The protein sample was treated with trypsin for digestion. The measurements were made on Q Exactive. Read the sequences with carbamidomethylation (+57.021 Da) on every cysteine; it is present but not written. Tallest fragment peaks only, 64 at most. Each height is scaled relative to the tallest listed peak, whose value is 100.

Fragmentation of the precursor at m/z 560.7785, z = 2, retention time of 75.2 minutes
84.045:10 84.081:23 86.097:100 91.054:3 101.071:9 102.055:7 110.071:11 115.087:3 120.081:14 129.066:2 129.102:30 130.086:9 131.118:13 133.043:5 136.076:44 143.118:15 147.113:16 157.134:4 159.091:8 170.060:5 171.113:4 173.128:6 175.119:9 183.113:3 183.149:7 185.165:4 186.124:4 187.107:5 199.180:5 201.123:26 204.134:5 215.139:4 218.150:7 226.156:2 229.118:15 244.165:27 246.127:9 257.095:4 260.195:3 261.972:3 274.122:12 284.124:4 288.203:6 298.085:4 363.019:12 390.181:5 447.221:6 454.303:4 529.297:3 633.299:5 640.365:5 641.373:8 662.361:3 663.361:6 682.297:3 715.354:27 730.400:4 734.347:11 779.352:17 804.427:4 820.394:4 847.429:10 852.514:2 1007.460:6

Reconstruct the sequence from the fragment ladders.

In neutral form, the 2+ precursor at m/z 560.7785 has a mass of 1119.542 Da.

y ladder, read from the C-terminal end, beginning with water plus a proton (19.018):
y1 147.113: +128.095 = K
y2 218.150: +71.037 = A
y4 447.221: +229.071 = a gap that may be D + N (this step gives no order)
y5 633.299: +186.078 = W
y6 734.347: +101.048 = T
y7 847.429: +113.082 = L/I
y8 1007.460: +160.031 = C(+57.02)
Spacing between the final y ion and MH+: 113.09 = L/I

Combined: LCLTW[229.071 Da]AK. These steps give only the mass of each gap. Leu and Ile weigh the same, so both are written L.

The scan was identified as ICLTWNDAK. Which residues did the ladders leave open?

229.071 Da is ND, whose residues add up to 229.070.
Calculated mass 1119.538 Da; observed 1119.542 Da.

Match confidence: firm, 99%
Matched peaks:
ion	m/z
imm L/I	86.10
y1-H2O	129.10
y2-NH3	201.12
imm K-NH3	84.08
y1	147.11
b2	274.12
y6	734.35
y7	847.43
y1-NH3	130.09
a2	246.13
imm W	159.09
y2	218.15
y8	1007.46
y4	447.22
y5	633.30
imm C(cam)	133.04